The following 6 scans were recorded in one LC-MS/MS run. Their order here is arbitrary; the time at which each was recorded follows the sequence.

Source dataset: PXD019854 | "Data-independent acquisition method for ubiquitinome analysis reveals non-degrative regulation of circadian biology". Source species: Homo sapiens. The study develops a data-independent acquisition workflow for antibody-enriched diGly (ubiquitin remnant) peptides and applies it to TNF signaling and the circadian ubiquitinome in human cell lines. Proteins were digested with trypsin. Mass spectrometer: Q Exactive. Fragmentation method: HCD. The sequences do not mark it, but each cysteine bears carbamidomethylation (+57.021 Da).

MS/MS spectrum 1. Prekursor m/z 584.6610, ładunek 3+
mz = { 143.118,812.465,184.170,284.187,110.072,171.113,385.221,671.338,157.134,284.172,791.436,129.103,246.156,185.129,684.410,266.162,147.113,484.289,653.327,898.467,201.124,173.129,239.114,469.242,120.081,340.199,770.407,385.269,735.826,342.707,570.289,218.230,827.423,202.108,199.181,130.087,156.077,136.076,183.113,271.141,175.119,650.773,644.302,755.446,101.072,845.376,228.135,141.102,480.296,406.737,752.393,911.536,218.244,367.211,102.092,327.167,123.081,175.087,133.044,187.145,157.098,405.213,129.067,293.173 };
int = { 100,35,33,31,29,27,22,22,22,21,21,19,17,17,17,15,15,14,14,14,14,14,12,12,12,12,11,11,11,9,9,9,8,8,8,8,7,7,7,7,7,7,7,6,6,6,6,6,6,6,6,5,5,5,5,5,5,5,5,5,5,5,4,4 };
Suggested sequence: GLPK[+114.0429]ETTVGAVTVTHK (confident, 99%)
Matched peaks:
101.072: int. GA-CO
110.072: immonium H
129.067: int. GA
129.103: y1-H2O
130.087: y1-NH3
143.118: a2
147.113: y1
157.098: int. VG
171.113: b2
173.129: int. TV-CO
183.113: int. TV-H2O
201.124: int. TV
228.135: int. VGA
239.114: int. TH
266.162: y2-H2O
284.172: y2
293.173: y5²⁺
340.199: int. PK[+114.0429]
342.707: y6²⁺
367.211: y3-H2O
385.221: y3
406.737: y8²⁺
469.242: int. PK[+114.0429]E
484.289: y4
570.289: int. PK[+114.0429]ET
671.338: int. PK[+114.0429]ETT
684.410: y6
755.446: y7
770.407: int. PK[+114.0429]ETTV
791.436: y14²⁺
812.465: y8
911.536: y9
tR = 41.4 min

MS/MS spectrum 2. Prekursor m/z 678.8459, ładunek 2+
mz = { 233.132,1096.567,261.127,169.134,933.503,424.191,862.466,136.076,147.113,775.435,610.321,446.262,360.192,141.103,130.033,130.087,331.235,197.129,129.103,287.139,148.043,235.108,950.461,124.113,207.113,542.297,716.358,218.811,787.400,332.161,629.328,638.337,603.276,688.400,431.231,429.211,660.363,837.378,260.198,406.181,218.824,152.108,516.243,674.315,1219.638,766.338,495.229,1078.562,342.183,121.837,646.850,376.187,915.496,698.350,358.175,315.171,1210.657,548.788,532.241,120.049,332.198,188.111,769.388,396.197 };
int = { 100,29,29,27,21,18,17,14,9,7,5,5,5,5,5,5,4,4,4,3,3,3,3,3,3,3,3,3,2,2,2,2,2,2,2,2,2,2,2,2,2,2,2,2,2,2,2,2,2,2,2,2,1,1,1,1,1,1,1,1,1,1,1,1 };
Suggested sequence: M[+15.9949]IYASSK[+114.0429]DAIK (confident, 99%)
Matched peaks:
120.049: a1
129.103: y1-H2O
130.087: y1-NH3
136.076: immonium Y
147.113: y1
197.129: b2-CH4SO
207.113: int. YA-CO
233.132: a2
235.108: int. YA
260.198: y2
261.127: b2
331.235: y3
358.175: int. K[+114.0429]D
360.192: b3-CH4SO
396.197: a3
406.181: b3-H2O
424.191: b3
429.211: int. K[+114.0429]DA
431.231: b4-CH4SO
446.262: y4
495.229: b4
516.243: int. SK[+114.0429]DA
532.241: int. SSK[+114.0429]D
542.297: int. K[+114.0429]DAI
548.788: y9²⁺
646.850: prec-CH4SO²⁺
688.400: y5
775.435: y6
862.466: y7
915.496: y8-H2O
933.503: y8
1078.562: y9-H2O
1096.567: y9
tR = 27.0 min

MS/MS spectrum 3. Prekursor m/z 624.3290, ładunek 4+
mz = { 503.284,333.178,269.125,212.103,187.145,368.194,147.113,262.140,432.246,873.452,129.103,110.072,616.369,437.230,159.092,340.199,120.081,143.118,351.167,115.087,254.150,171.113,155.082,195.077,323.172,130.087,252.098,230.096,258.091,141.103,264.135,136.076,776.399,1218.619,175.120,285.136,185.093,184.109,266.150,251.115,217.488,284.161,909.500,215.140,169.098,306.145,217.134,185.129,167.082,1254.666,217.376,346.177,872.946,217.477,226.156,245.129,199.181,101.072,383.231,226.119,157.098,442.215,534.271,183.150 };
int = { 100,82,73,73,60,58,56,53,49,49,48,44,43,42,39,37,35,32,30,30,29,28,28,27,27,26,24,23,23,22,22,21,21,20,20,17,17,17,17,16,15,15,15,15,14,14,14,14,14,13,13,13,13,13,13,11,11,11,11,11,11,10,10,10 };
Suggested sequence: NPGVPSVVK[+114.0429]FHPFTPCIAVADK (confident, 99%)
Matched peaks:
110.072: immonium H
120.081: immonium F
129.103: y1-H2O
130.087: y1-NH3
143.118: int. AV-CO
147.113: y1
155.082: int. PG
157.098: int. GV
167.082: int. PS-H2O
171.113: int. AV
184.109: a2
185.093: int. PS
185.129: int. IA
195.077: b2-NH3
212.103: b2
217.134: int. PF-CO
230.096: int. PC-CO
245.129: int. PF
251.115: b3-H2O
252.098: b3-NH3
254.150: int. PGV
258.091: int. PC
262.140: y2
266.150: int. VPS-H2O
269.125: b3
284.161: int. VPS
285.136: int. FH
333.178: y3
340.199: a4
346.177: int. PFT
351.167: b4-NH3
368.194: b4
383.231: int. VPSV
432.246: y4
437.230: y8²⁺
442.215: int. PCIA
503.284: y5
534.271: b6-H2O
616.369: y6
776.399: y7
872.946: y14²⁺
873.452: y8
1218.619: y11
tR = 78.9 min

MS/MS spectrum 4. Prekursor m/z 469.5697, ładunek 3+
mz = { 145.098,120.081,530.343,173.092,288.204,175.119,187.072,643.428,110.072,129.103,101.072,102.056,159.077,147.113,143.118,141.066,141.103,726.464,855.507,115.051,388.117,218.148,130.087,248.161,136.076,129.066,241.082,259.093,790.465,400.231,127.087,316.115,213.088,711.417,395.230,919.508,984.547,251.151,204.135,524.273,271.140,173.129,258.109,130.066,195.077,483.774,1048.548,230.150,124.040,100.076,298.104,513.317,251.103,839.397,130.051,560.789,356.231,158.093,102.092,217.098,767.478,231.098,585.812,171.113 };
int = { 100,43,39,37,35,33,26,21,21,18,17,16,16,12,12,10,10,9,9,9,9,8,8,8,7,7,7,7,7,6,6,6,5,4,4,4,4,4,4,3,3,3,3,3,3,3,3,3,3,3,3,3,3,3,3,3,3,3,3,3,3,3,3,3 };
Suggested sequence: TAGEEEM[+15.9949]IK[+114.0429]IR (confident, 99%)
Matched peaks:
101.072: int. AG-CO
102.056: immonium E
129.066: int. AG
145.098: a2
158.093: y1-NH3
159.077: int. GE-CO
173.092: b2
175.119: y1
187.072: int. GE
231.098: int. EE-CO
241.082: int. EE-H2O
258.109: int. AGE
259.093: int. EE
288.204: y2
298.104: int. GEE-H2O
316.115: int. GEE
356.231: int. IK[+114.0429]
513.317: y3-NH3
530.343: y3
643.428: y4
726.464: y5-CH4SO
790.465: y5
855.507: y6-CH4SO
919.508: y6
984.547: y7-CH4SO
1048.548: y7
tR = 29.5 min

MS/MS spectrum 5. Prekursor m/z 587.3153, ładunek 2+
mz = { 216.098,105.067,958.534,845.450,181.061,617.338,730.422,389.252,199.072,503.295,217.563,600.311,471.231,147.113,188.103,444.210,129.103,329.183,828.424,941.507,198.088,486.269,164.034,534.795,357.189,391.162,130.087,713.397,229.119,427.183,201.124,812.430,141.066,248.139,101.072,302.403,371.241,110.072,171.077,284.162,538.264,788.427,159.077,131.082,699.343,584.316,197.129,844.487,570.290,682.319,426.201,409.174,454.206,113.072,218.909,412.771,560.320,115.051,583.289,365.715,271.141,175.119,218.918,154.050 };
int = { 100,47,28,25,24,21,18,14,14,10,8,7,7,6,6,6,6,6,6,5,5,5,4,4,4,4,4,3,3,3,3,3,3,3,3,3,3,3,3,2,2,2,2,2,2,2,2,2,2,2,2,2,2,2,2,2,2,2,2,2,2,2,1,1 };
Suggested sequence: SQLDINNK[+114.0429]K (confident, 99%)
Matched peaks:
101.072: immonium Q
129.103: y1-H2O
130.087: y1-NH3
147.113: y1
188.103: a2
198.088: b2-H2O
199.072: b2-NH3
201.124: int. LD-CO
216.098: b2
229.119: int. LD
329.183: b3
357.189: int. NK[+114.0429]
365.715: y5²⁺
371.241: y2-H2O
389.252: y2
426.201: b4-H2O
427.183: b4-NH3
444.210: b4
471.231: int. NNK[+114.0429]
486.269: y3-NH3
503.295: y3
534.795: y8-H2O²⁺
584.316: int. INNK[+114.0429]
600.311: y4-NH3
617.338: y4
713.397: y5-NH3
730.422: y5
828.424: y6-NH3
845.450: y6
941.507: y7-NH3
958.534: y7
tR = 18.6 min

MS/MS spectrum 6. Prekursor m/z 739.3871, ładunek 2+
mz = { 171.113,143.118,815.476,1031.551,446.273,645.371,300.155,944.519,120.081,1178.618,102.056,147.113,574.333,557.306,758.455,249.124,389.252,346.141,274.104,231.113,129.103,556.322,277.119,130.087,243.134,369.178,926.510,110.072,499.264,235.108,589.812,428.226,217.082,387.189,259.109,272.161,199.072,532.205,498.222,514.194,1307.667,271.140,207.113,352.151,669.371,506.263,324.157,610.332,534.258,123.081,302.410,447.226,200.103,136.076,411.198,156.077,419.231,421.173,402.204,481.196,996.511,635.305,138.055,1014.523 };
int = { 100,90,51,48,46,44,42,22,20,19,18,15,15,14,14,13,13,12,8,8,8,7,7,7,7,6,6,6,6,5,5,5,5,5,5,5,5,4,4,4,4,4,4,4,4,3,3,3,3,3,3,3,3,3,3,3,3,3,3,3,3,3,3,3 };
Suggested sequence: GLEFSEGLAQGK[+114.0429]K (confident, 99%)
Matched peaks:
102.056: immonium E
120.081: immonium F
129.103: y1-H2O
130.087: y1-NH3
143.118: a2
147.113: y1
171.113: b2
199.072: int. SE-H2O
200.103: int. AQ
207.113: int. FS-CO
217.082: int. SE
235.108: int. FS
243.134: int. LE
249.124: int. EF-CO
259.109: int. EF-H2O
272.161: a3
274.104: int. SEG
277.119: int. EF
300.155: b3
387.189: int. SEGL
389.252: y2
419.231: a4
421.173: int. FSEG
428.226: int. QGK[+114.0429]
446.273: y3
447.226: b4
499.264: int. AQGK[+114.0429]
506.263: a5
534.258: b5
556.322: y4-H2O
557.306: y4-NH3
574.333: y4
589.812: y10²⁺
645.371: y5
758.455: y6
815.476: y7
926.510: y8-H2O
944.519: y8
1014.523: y9-NH3
1031.551: y9
1178.618: y10
1307.667: y11
tR = 49.5 min